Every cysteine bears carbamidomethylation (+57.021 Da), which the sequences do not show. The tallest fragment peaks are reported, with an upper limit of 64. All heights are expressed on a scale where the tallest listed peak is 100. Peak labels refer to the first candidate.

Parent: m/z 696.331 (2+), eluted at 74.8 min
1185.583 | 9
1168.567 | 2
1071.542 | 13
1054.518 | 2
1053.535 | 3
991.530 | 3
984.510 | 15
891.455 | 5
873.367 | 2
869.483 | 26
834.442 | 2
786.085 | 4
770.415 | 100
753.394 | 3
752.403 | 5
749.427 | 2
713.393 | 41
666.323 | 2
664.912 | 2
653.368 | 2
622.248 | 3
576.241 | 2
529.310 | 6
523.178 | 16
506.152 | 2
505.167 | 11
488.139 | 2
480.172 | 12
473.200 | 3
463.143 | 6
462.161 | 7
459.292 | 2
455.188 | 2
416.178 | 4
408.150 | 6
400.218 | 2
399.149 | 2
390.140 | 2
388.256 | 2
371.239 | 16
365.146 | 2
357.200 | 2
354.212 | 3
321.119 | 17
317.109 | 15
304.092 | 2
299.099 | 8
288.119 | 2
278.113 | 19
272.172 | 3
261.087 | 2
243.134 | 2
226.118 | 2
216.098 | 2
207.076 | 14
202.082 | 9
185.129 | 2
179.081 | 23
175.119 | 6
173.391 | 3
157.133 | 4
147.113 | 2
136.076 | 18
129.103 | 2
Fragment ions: 136.076 = Imm-Y | 175.119 = y1 | 179.081 = a1 | 202.082 = internal NS | 207.076 = b1 | 299.099 = internal NSD-H2O | 304.092 = b2-NH3 | 317.109 = internal NSD | 321.119 = b2 | 354.212 = y3-NH3 | 357.200 = y7^2+ | 371.239 = y3 | 390.140 = b3-H2O | 408.150 = b3 | 416.178 = internal NSDV | 505.167 = b4-H2O | 506.152 = b4-NH3 | 523.178 = b4 | 529.310 = y5 | 622.248 = b5 | 713.393 = y7 | 752.403 = y8-H2O | 753.394 = y8-NH3 | 770.415 = y8 | 869.483 = y9 | 984.510 = y10 | 1053.535 = y11-H2O | 1054.518 = y11-NH3 | 1071.542 = y11 | 1168.567 = y12-NH3 | 1185.583 = y12
Plausible peptides:
1. (carb)-YNSDVGPSGTPVR: likely
Precursor neutral mass: 1390.647 Da

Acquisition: Experimental condition: organism: human gut microbiota; material: fecal microbes (stool). The digest was prepared with trypsin. Peptides were fragmented with HCD and the spectra were recorded on Orbitrap Fusion.